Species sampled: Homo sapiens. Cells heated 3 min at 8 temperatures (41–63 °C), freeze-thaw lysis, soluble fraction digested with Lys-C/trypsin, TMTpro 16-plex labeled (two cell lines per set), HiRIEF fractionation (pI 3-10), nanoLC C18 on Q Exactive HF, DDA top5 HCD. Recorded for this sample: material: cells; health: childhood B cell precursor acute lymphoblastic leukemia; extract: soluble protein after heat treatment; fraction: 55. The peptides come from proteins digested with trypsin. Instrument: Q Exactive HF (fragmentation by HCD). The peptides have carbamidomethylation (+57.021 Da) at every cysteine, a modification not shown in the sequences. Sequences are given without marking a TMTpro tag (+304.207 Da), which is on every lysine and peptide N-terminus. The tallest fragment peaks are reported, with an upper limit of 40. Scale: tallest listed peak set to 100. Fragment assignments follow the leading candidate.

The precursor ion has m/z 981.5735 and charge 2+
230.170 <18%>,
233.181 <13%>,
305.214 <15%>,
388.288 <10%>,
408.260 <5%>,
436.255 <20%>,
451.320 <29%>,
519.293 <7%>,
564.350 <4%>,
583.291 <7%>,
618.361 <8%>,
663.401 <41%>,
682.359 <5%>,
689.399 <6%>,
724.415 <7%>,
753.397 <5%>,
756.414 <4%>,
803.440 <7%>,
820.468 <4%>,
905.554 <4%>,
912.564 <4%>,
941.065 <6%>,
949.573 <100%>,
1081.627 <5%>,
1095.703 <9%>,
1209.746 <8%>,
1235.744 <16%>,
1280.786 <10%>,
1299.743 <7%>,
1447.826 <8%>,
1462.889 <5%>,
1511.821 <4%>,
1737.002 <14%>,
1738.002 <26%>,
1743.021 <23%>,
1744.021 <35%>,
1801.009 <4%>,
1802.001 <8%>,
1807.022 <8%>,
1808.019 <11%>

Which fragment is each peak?
y1 at 451.320, y3 at 663.401, y4 at 1095.703, y5 at 1209.746, y6 at 1280.786, b1 at 436.255, b2 at 583.291, b3 at 682.359, b4 at 753.397, b6 at 1299.743, b8 at 1511.821, b8²⁺ at 756.414, y8-CH4SO at 1462.889, b2-CH4SO at 519.293, b3-CH4SO at 618.361, b4-CH4SO at 689.399, b5-CH4SO at 803.440, b6-CH4SO at 1235.744, b8-CH4SO at 1447.826, a1 at 408.260, parent-CH4SO²⁺ at 949.573, cleaved tag at 305.214

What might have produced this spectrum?
MM(+15.99)VANKPDK, 98%

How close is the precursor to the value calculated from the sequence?
Theoretical m/z 981.5703; mass error +3.3 ppm.